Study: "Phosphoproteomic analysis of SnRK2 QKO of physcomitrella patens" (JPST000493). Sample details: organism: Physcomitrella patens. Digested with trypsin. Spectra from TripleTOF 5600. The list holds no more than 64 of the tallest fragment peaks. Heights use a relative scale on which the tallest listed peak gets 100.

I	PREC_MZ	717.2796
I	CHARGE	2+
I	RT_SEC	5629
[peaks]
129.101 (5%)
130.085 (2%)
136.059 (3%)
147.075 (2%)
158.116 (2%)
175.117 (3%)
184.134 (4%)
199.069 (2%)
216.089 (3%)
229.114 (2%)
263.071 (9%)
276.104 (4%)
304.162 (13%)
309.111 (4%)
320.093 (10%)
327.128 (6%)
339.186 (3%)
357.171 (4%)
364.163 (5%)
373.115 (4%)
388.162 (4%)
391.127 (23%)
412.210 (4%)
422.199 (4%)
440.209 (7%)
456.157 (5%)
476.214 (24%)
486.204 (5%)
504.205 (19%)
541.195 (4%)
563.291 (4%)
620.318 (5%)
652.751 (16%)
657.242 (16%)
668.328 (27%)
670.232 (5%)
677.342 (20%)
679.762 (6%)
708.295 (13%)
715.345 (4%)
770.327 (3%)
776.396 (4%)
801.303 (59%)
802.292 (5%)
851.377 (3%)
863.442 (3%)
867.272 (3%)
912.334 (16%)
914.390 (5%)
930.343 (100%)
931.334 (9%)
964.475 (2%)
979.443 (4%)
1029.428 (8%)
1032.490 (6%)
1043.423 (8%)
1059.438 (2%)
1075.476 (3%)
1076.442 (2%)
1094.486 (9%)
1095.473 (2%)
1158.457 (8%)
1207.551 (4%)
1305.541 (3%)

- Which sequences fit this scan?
  AGM(+15.99)DLPYSC(+305.07)R (0.85)

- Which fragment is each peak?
  175.12 [y1]; 276.10 [b3]; 320.09 [GM(+15.99)D internal]; 327.13 [b4-64]; 373.12 [b4-18]; 391.13 [b4]; 476.21 [a5]; 486.20 [b5-18]; 504.21 [b5]; 670.23 [y3]; 851.38 [b8]; 912.33 [y5-18]; 930.34 [y5]; 1043.42 [y6]; 1158.46 [y7]

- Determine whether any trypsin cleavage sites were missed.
  It has none.

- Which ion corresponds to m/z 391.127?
  The peak at m/z 391.127 comes from b4, that is, the first 4 residues (AGMD), charge 1+.

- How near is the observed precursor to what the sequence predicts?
  Calculated m/z: 717.2783; error: +1.8 ppm.